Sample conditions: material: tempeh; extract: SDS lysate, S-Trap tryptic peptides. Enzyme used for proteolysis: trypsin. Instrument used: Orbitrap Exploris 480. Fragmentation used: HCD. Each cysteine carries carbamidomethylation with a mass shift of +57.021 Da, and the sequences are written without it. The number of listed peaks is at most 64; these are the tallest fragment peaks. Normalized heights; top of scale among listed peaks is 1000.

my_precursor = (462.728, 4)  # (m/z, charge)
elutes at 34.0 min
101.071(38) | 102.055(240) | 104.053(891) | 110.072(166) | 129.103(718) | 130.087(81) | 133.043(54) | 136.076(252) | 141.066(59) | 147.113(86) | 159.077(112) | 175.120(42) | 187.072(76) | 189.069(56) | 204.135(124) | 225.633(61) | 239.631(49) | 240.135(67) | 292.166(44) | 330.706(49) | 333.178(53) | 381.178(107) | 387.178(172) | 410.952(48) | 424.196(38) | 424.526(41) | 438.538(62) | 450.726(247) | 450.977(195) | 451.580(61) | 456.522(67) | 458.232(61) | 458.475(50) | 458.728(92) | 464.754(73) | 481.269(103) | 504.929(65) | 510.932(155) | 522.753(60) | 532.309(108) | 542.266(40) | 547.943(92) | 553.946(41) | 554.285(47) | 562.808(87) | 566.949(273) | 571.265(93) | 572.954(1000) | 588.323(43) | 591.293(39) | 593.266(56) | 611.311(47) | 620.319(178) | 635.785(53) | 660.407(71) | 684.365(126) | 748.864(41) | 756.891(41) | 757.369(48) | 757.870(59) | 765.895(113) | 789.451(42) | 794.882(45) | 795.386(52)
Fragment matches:
* 147.11 = y_1
* 204.14 = y_2
* 333.18 = y_3
* 532.31 = y_5
* 660.41 = y_6
* 330.71 = y_6++
* 789.45 = y_7
* 481.27 = y_9++
* 620.32 = y_11++
* 684.37 = y_12++
* 765.90 = y_13++
* 510.93 = y_13+++
* 553.95 = y_14+++
* 572.95 = y_15+++
* 189.07 = b_2
* 129.10 = y_1-H2O
* 130.09 = y_1-NH3
* 554.29 = y_10-NH3++
* 611.31 = y_11-H2O++
* 756.89 = y_13-H2O++
* 458.48 = precursor-NH3++++
* 159.08 = int GE-CO
* 187.07 = int GE
* 292.17 = int YK
* 102.06 = immonium E
* 104.05 = immonium M
* 136.08 = immonium Y
* 458.73 = precursor-NH3++++ 13C
Sequences that fit:
1. MGEYKDYTAEKAKEGK (99%)
PTMs: none
Explained intensity: 64%
Backbone bonds with an ion: 12 of 15
Observed mass: 1846.883 Da